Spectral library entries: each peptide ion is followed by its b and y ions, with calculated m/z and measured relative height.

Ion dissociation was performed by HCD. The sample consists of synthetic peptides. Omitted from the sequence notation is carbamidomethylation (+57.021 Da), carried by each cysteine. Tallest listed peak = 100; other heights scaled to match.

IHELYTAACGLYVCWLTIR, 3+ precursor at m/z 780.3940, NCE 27
848.445 = 100 [y6] / 947.513 = 89 [y7] / 1110.576 = 88 [y8] / 389.251 = 46 [y3] / 1116.514 = 38 [b10] / 688.414 = 37 [y5] / 1229.598 = 36 [b11] / 175.119 = 24 [y1]
899.462 = 21 [b8] / 502.335 = 19 [y4] / 1280.682 = 18 [y10] / 828.425 = 18 [b7] / 424.726 = 15 [y6²⁺] / 615.303 = 15 [b11²⁺] / 288.203 = 14 [y2] / 1392.662 = 14 [b12]
558.761 = 8 [b10²⁺] / 656.340 = 7 [b5] / 1059.493 = 7 [b9] / 450.235 = 7 [b8²⁺] / 1440.713 = 7 [y11] / 555.792 = 6 [y8²⁺] / 757.388 = 6 [b6] / 696.834 = 5 [b12²⁺]
380.193 = 4 [b3]

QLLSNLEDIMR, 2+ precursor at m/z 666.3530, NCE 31
977.472 = 100 [y8] / 1090.556 = 89 [y9] / 663.313 = 50 [y5] / 242.150 = 44 [b2] / 890.440 = 41 [y7] / 776.397 = 35 [y6] / 534.270 = 28 [y4] / 419.243 = 24 [y3]
355.234 = 24 [b3] / 175.119 = 14 [y1] / 306.159 = 13 [y2] / 1203.640 = 6 [y10] / 545.782 = 3 [y9²⁺] / 489.240 = 2 [y8²⁺] / 442.266 = 2 [b4] / 388.702 = 2 [y6²⁺]
556.309 = 1 [b5] / 445.724 = 1 [y7²⁺] / 669.393 = 1 [b6]

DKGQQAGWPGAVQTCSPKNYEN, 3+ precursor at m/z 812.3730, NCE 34
133.061 = 100 [y1] / 871.406 = 67 [b8] / 764.357 = 55 [y6] / 1096.495 = 31 [y20²⁺] / 1096.517 = 31 [b11] / 851.389 = 29 [y7] / 628.305 = 26 [b6] / 685.326 = 24 [b7]
1112.468 = 17 [y9] / 667.305 = 16 [y5] / 1011.420 = 15 [y8] / 429.209 = 14 [b4] / 557.268 = 13 [b5] / 1195.585 = 11 [b12] / 782.857 = 11 [y14²⁺] / 513.244 = 11 [b10²⁺]
262.103 = 10 [y2] / 244.129 = 9 [b2] / 836.381 = 8 [b16²⁺] / 1240.526 = 7 [y10] / 548.762 = 7 [b11²⁺] / 1025.480 = 7 [b10] / 484.733 = 6 [b9²⁺] / 436.206 = 5 [b8²⁺]

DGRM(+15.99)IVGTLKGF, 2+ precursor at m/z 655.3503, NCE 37
351.203 = 100 [y3] / 846.414 = 61 [b8] / 166.086 = 58 [y1] / 959.498 = 56 [b9] / 688.345 = 29 [b6] / 223.108 = 21 [y2] / 745.366 = 19 [b7] / 572.811 = 19 [b11²⁺]
589.276 = 18 [b5] / 329.157 = 14 [b3] / 476.192 = 8 [b4] / 464.287 = 8 [y4] / 622.356 = 7 [y6] / 423.711 = 5 [b8²⁺] / 597.837 = 4 [y11²⁺] / 1087.593 = 4 [b10]
565.334 = 3 [y5] / 344.676 = 3 [b6²⁺] / 721.424 = 3 [y7]